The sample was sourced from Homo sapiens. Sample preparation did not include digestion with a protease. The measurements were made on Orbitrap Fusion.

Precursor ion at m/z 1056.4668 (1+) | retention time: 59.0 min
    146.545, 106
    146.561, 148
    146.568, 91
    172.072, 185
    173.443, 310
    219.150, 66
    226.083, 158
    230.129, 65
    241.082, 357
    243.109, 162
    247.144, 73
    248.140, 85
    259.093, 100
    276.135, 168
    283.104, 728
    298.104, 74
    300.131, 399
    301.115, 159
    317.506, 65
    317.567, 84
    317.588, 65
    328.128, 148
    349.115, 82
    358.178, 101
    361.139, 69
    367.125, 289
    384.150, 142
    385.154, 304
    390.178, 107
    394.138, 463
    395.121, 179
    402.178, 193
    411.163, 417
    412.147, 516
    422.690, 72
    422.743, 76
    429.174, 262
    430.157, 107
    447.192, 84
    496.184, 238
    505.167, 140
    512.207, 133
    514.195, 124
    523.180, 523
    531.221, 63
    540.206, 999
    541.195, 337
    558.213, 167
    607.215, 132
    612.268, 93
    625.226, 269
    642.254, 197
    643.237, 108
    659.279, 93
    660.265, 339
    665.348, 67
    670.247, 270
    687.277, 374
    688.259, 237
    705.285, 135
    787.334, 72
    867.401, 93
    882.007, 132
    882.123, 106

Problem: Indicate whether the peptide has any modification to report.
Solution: Negative.

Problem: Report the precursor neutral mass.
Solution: Mass (neutral) 1055.460 Da, computed as (m/z − 1.00728) × 1.

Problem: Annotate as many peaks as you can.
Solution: 259.093 -> b2, 283.104 -> int EGN-H2O, 300.131 -> int GNQ, 301.115 -> int EGN, 390.178 -> int NQF, 412.147 -> b4-H2O, 429.174 -> int EGNQ, 430.157 -> b4, 540.206 -> b5-H2O, 541.195 -> b5-NH3, 558.213 -> b5, 687.277 -> b6-H2O, 688.259 -> b6-NH3, 705.285 -> b6, 787.334 -> b7-NH3

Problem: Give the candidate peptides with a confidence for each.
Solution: EEGNQFVAY
Confidence: 99%

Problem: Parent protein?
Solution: RNA polymerase II-associated factor 1 homolog (PAF1, Q8N7H5), residues 252 to 260.

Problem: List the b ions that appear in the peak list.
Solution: b2, b4, b5 and b6.

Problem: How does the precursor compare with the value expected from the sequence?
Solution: Using the theoretical m/z of 1056.4633, one obtains an error of +3.3 ppm.

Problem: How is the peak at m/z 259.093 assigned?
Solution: m/z 259.093 = b2; the first 2 residues (EE), charge 1+.